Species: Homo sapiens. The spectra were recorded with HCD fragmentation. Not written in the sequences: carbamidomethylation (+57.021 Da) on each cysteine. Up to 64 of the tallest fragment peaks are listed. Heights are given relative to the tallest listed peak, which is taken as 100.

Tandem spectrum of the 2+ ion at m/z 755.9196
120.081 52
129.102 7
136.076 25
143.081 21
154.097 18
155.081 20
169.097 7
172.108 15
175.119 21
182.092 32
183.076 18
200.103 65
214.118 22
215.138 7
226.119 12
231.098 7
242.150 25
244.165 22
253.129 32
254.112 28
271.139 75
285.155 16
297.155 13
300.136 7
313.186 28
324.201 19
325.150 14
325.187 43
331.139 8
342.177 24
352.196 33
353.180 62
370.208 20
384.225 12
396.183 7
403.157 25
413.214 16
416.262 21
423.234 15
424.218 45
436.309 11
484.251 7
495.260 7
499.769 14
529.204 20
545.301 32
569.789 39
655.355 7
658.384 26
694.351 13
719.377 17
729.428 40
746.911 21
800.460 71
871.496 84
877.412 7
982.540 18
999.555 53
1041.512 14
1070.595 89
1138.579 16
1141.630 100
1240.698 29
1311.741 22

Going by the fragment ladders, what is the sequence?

The precursor is at m/z 755.9196, its charge is 2+, and its neutral mass is 1509.825 Da.

Starting from water plus a proton (19.018), the y series reads from the C-terminus:
y1 175.119: +156.101 = R
y3 416.262: +241.143 = a gap that could be L/I + Q
y4 545.301: +129.039 = E
y5 658.384: +113.083 = L/I
y6 729.428: +71.044 = A
y7 800.460: +71.032 = A
y8 871.496: +71.036 = A
y9 999.555: +128.059 = Q
y10 1070.595: +71.040 = A
y11 1141.630: +71.035 = A
y12 1240.698: +99.068 = V
y13 1311.741: +71.043 = A
MH+ exceeds the last y ion by 199.09, corresponding to a gap that could be A + Q

Beginning at a proton (1.007), read the b ions from the N-terminus:
b2 200.103: +199.096 = a gap that could be A + Q
b3 271.139: +71.036 = A
b4 370.208: +99.069 = V

The steps fix [199.096]AVAAQAAALE[241.143]R, where a mass stands for residues that they leave open. Mass does not tell L from I, so L stands for either.

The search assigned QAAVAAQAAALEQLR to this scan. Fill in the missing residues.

- QA: calculated 199.096, observed 199.096
- QL: calculated 241.143, observed 241.143
The peptide's calculated mass is 1509.826 Da.

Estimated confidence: secure, 99%
Fragment ions: 175.119: y1 | 416.262: y3 | 545.301: y4 | 658.384: y5 | 729.428: y6 | 800.460: y7 | 871.496: y8 | 999.555: y9 | 1070.595: y10 | 1141.630: y11 | 1240.698: y12 | 1311.741: y13 | 200.103: b2 | 271.139: b3 | 370.208: b4 | 982.540: y9-NH3 | 182.092: b2-H2O | 183.076: b2-NH3 | 253.129: b3-H2O | 254.112: b3-NH3 | 352.196: b4-H2O | 353.180: b4-NH3 | 423.234: b5-H2O | 424.218: b5-NH3 | 495.260: b6-NH3 | 694.351: b8-NH3 | 172.108: a2 | 746.911: precursor-H2O++ | 143.081: int. AA | 214.118: int. AAA | 242.150: int. QL | 313.186: int. AAVA | 342.177: int. AAQA